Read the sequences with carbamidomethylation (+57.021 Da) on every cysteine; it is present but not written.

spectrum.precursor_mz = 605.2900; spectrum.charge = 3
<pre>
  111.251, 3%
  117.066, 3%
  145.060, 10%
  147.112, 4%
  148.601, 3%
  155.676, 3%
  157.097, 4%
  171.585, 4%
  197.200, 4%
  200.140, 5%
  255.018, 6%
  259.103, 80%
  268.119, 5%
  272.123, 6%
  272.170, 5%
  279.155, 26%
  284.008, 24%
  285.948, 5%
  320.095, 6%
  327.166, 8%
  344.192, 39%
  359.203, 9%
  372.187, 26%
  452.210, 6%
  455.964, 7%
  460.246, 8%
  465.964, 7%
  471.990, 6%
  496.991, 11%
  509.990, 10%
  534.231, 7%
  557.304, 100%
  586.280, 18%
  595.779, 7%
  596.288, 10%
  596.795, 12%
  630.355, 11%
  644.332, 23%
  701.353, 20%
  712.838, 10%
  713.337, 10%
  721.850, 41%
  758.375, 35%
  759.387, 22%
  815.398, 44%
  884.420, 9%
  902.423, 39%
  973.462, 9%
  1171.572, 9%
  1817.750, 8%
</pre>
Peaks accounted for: [(117.066, "a2"), (145.060, "b2"), (259.103, "b3"), (272.123, "internal-PSS"), (272.170, "y2"), (279.155, "y5 2+"), (344.192, "a4"), (359.203, "y3"), (372.187, "b4"), (452.210, "b5-NH3"), (460.246, "y4"), (557.304, "y5"), (586.280, "y13 2+"), (644.332, "y6"), (701.353, "y7"), (712.838, "y16-H2O 2+"), (713.337, "y16-NH3 2+"), (721.850, "y16 2+"), (758.375, "y8"), (815.398, "y9"), (884.420, "y10-H2O"), (902.423, "y10"), (973.462, "y11"), (1171.572, "y13")]
Proposed peptide: SGNIPSSPTASGGGSPTSPR
Estimated confidence: strong
Other candidates: n/a
Molecular formula: C73H120N24O30
Calculated mass: 1812.8602 Da
Intensity explained: 74%
Protein's organism: Homo sapiens
Observed mass: 1812.848 Da

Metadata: Derived from Homo sapiens. Spectra were acquired by HCD fragmentation.